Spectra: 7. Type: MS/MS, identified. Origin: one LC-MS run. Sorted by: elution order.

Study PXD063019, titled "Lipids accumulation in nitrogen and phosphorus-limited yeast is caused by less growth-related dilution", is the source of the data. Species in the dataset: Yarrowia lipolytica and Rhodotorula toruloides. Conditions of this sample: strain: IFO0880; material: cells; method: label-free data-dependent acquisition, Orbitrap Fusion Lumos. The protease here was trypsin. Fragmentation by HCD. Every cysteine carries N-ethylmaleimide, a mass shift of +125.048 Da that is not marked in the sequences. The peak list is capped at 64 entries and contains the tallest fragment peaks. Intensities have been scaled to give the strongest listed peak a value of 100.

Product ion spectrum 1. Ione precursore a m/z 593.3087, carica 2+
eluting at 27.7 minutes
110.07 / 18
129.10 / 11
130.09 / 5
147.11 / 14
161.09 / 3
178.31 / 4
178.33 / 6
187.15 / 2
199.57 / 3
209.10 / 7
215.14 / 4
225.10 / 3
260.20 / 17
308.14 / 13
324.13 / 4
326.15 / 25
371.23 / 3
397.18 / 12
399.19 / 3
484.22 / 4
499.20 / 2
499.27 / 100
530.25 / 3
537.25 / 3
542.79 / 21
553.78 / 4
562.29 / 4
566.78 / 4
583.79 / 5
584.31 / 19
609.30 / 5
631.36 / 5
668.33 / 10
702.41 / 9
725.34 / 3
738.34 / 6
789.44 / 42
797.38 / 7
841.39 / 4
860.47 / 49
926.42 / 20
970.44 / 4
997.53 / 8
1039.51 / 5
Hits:
1. TSHASAIEELK: almost certain
Precursor mass error: -0.7 ppm
Annotation: 147.11 y1 | 260.20 y2 | 631.36 y5 | 702.41 y6 | 789.44 y7 | 860.47 y8 | 997.53 y9 | 499.27 y9^2+ | 542.79 y10^2+ | 326.15 b3 | 397.18 b4 | 484.22 b5 | 668.33 b7 | 797.38 b8 | 399.19 b8^2+ | 926.42 b9 | 1039.51 b10 | 129.10 y1-18 | 130.09 y1-17 | 371.23 y3-18 | 308.14 b3-18 | 537.25 b6-18 | 161.09 a2 | 584.31 p-18^2+ | 209.10 internal HA | 225.10 internal SH | 110.07 H immonium

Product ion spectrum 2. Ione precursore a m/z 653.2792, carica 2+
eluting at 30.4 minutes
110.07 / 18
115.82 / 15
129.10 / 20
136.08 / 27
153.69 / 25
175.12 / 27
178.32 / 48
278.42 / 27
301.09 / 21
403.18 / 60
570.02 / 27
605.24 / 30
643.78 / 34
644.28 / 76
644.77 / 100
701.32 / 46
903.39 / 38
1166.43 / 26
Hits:
1. RMDSDEFYSR: highly likely
Precursor mass error: -1.3 ppm
Annotation: 175.12 y1 | 701.32 y5 | 903.39 y7 | 403.18 b3 | 605.24 b5 | 644.28 p-18^2+ | 644.77 p-17^2+ | 136.08 Y immonium

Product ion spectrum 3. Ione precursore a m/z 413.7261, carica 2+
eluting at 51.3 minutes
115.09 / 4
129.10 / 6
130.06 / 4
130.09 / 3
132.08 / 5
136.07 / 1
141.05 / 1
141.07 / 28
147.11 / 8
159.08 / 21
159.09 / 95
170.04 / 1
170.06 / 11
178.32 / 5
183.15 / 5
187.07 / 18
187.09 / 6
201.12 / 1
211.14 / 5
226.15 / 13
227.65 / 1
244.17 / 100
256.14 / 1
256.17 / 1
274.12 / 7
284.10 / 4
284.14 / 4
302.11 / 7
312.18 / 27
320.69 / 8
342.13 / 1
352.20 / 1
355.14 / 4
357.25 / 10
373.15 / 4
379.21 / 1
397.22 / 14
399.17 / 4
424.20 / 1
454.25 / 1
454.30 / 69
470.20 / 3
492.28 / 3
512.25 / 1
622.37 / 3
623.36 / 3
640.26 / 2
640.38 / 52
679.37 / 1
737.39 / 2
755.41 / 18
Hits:
1. ADWPLPK: almost certain
Precursor mass error: -1.0 ppm
Annotation: 147.11 y1 | 244.17 y2 | 357.25 y3 | 454.30 y4 | 227.65 y4^2+ | 640.38 y5 | 320.69 y5^2+ | 755.41 y6 | 187.07 b2 | 373.15 b3 | 470.20 b4 | 129.10 y1-18 | 130.09 y1-17 | 226.15 y2-18 | 623.36 y5-17 | 312.18 y5-17^2+ | 355.14 b3-18 | 159.08 a2 | 183.15 internal PL-28 | 211.14 internal PL | 274.12 internal DW-28 | 284.14 internal WP | 302.11 internal DW | 397.22 internal WPL | 399.17 internal DWP | 512.25 internal DWPL | 159.09 W immonium

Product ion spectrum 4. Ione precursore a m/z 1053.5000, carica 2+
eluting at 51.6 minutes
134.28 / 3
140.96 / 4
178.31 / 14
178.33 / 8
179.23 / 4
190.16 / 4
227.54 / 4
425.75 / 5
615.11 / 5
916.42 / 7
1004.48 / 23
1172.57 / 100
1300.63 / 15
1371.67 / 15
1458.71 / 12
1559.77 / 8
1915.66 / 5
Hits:
1. MSSLGATSAQPAPSTAGGDLMR: highly likely
Precursor mass error: -1.3 ppm
Annotation: 1004.48 y10 | 1172.57 y12 | 1300.63 y13 | 1371.67 y14 | 1559.77 y16 | 1458.71 b16 | 916.42 b10-18

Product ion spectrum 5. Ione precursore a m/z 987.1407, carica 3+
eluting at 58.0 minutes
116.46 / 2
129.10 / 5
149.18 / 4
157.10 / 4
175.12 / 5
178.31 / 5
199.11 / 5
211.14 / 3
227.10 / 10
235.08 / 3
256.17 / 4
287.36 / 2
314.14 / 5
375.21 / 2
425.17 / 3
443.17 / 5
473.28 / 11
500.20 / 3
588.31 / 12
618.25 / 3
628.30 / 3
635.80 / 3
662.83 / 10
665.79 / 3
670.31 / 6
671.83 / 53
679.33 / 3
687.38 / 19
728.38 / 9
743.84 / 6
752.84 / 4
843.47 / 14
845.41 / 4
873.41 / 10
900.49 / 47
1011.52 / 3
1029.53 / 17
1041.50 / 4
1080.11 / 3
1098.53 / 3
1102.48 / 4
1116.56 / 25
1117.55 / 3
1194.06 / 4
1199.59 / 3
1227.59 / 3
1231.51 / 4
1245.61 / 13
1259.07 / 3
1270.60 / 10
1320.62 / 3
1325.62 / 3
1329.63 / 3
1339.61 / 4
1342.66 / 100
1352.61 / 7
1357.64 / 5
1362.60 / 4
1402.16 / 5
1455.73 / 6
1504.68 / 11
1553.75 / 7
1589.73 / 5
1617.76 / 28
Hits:
1. GVVSTEYHPAGTASM(ox)LPESEGGVVDNALR: almost certain
Precursor mass error: -0.9 ppm
Annotation: 175.12 y1 | 473.28 y4 | 588.31 y5 | 687.38 y6 | 843.47 y8 | 900.49 y9 | 1029.53 y10 | 1116.56 y11 | 1245.61 y12 | 1342.66 y13 | 671.83 y13^2+ | 1455.73 y14 | 728.38 y14^2+ | 845.41 y16^2+ | 1194.06 y23^2+ | 1402.16 y27^2+ | 157.10 b2 | 256.17 b3 | 873.41 b8 | 1041.50 b10 | 1270.60 b13 | 1357.64 b14 | 679.33 b14^2+ | 1504.68 b15 | 752.84 b15^2+ | 1617.76 b16 | 1011.52 y10-18 | 1227.59 y12-18 | 1325.62 y13-17 | 662.83 y13-18^2+ | 670.31 b14-18^2+ | 743.84 b15-18^2+ | 1553.75 b16-64 | 129.10 a2 | 199.11 internal PE-28 | 211.14 internal LP | 227.10 internal PE | 235.08 internal SM(ox) | 314.14 internal PES | 443.17 internal PESE | 500.20 internal PESEG

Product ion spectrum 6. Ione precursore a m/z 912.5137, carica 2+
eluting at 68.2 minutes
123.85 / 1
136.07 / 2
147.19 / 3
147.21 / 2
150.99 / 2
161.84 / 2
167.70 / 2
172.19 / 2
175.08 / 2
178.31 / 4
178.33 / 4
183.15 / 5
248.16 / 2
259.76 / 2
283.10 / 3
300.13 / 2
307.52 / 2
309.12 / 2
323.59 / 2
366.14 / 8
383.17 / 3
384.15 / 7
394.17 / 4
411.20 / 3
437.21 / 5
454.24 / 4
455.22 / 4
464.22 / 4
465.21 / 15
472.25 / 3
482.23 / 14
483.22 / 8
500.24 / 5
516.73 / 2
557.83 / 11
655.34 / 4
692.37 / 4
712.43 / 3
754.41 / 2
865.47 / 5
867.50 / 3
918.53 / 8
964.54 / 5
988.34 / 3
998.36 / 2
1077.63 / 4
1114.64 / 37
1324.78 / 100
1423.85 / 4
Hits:
1. GNGATVPIPVSASNVVITK: highly likely
Precursor mass error: -1.3 ppm
Annotation: 248.16 y2 | 918.53 y9 | 1114.64 y11 | 557.83 y11^2+ | 1324.78 y13 | 1423.85 y14 | 712.43 y14^2+ | 300.13 b4 | 500.24 b6 | 283.10 b4-17 | 383.17 b5-18 | 384.15 b5-17 | 482.23 b6-18 | 483.22 b6-17 | 692.37 b8-18

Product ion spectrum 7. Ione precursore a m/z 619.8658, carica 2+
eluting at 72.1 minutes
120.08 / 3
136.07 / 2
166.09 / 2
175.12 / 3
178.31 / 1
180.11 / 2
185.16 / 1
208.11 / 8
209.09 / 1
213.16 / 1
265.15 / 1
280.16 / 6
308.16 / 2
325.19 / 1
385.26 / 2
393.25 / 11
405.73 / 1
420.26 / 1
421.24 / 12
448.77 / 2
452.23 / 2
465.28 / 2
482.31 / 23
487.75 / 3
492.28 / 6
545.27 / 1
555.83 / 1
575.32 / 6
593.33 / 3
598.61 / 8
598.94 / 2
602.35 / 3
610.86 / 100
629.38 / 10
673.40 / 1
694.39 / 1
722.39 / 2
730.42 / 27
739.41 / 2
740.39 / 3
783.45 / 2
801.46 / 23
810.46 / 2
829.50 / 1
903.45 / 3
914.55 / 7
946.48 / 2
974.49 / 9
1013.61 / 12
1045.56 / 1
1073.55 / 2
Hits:
1. QPVLATFPPLR: almost certain
Precursor mass error: -1.0 ppm
Annotation: 175.12 y1 | 385.26 y3 | 482.31 y4 | 629.38 y5 | 730.42 y6 | 801.46 y7 | 914.55 y8 | 1013.61 y9 | 555.83 y10^2+ | 325.19 b3 | 465.28 y4-17 | 783.45 y7-18 | 448.77 y8-18^2+ | 208.11 b2-18 | 209.09 b2-17 | 308.16 b3-17 | 420.26 b4-18 | 421.24 b4-17 | 492.28 b5-17 | 593.33 b6-17 | 739.41 b7-18 | 610.86 p-18^2+ | 185.16 internal VL-28 | 213.16 internal VL | 120.08 F immonium